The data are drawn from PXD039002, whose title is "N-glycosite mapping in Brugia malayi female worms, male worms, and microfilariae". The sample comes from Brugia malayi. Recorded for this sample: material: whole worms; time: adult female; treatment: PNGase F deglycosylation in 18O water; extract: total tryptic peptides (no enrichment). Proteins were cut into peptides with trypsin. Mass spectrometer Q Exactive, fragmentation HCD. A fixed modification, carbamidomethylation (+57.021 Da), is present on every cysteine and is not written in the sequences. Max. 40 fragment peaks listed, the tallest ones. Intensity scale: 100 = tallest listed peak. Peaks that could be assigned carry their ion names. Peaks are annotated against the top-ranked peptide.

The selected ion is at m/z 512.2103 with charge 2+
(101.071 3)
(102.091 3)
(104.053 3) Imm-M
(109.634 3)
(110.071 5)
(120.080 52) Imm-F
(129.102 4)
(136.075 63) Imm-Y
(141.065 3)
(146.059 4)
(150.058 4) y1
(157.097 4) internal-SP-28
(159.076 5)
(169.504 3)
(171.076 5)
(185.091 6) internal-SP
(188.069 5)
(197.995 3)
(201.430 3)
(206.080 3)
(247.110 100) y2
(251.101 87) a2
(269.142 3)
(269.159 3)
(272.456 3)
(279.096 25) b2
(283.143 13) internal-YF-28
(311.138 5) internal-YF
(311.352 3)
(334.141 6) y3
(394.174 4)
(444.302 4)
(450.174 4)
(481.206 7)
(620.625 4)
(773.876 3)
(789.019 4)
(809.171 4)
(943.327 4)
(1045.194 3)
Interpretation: DYFYTSPM
ID confidence: high, 90%
Could also be: none
Modifications: none | Elemental formula: C48H62N8O15S | Intensity explained: 78% | Source protein: Bm3210 (bma-sip-1.3, A0A0K0JDW5) | Taxon: Brugia malayi | Residues whose order the peaks leave open: D1-Y2, F3-T5